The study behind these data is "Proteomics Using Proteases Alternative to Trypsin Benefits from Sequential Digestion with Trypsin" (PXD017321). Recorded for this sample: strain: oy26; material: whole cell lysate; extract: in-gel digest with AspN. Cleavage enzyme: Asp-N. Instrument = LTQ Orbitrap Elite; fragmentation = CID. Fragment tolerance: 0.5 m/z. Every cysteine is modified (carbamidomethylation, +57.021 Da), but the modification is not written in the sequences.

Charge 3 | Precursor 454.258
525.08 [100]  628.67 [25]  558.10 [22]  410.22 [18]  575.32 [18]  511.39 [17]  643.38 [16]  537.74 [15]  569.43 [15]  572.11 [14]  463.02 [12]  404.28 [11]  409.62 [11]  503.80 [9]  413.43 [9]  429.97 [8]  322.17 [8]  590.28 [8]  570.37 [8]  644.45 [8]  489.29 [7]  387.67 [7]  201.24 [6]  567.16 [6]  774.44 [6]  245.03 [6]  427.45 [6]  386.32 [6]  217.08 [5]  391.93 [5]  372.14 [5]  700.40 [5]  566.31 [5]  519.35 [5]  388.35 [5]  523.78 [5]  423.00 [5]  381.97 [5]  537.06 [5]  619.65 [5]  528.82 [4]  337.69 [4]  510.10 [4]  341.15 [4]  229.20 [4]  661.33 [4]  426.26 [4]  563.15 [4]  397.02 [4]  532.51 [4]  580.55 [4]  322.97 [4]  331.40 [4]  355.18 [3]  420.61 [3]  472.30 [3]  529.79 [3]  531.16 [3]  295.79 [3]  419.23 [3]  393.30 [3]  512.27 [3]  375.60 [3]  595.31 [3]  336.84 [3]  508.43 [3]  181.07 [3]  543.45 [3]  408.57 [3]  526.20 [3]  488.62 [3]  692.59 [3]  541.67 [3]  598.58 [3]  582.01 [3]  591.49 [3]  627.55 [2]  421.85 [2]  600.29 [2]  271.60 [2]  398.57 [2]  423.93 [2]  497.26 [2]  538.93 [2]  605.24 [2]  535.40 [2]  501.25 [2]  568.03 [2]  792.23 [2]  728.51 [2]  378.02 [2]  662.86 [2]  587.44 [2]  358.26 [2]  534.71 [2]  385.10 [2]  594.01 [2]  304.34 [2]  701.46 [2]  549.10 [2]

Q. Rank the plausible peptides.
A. DIKVIMATNRIS (confidence 99%)

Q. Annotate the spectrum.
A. 489.29 y4, 590.28 y5, 661.33 y6, 569.43 b5, 700.40 b6, 572.11 b10 2+, 628.67 b11 2+, 643.38 y6-H2O, 322.17 y6-H2O 2+, 644.45 y6-H2O 13C, 701.46 b6 13C

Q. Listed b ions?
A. b5, b6, b10 and b11.